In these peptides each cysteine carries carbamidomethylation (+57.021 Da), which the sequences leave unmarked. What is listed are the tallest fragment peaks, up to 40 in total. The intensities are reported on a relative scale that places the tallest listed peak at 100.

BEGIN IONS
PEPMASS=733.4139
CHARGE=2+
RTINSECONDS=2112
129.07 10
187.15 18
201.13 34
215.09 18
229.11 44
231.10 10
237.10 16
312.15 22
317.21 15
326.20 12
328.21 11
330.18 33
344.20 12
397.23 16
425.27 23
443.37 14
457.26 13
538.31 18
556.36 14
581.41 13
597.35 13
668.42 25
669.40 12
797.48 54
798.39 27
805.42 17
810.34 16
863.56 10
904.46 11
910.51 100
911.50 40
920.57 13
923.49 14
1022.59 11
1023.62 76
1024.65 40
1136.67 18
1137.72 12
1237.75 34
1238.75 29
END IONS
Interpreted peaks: y1-H2O (129.07), a2 (201.13), b2 (229.11), b3-H2O (312.15), y3 (317.21), b3 (330.18), b4-H2O (425.27), b4 (443.37), b5-H2O (538.31), b5 (556.36), y5 (581.41), y6 (668.42), y7 (797.48), y8 (910.51), y8 isotope (911.50), y9 (1023.62), y9 isotope (1024.65), y10 (1136.67), y10 isotope (1137.72), y11 (1237.75), y11 isotope (1238.75)
Best candidate: VETLLIESTYGLK
Estimated confidence: 99%
Modifications: none
Calculated monoisotopic mass: 1464.8076 Da
Precursor mass error: +3.9 ppm
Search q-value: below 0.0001
Protein: Transcription termination factor FttA (fttA, A9A2U6)
Protein's organism: Nitrosopumilus maritimus
Measured neutral mass: 1464.813 Da

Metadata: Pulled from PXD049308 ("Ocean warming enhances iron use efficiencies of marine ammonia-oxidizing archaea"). In terms of species, the sample is from Nitrosopumilus maritimus SCM1. Recorded for this sample: strain: SCM1; material: whole cells; medium: trace metal clean medium with 1 mM ammonia. Protease used: trypsin. Instrument | Orbitrap Fusion. Fragment tolerance: 0.5 m/z.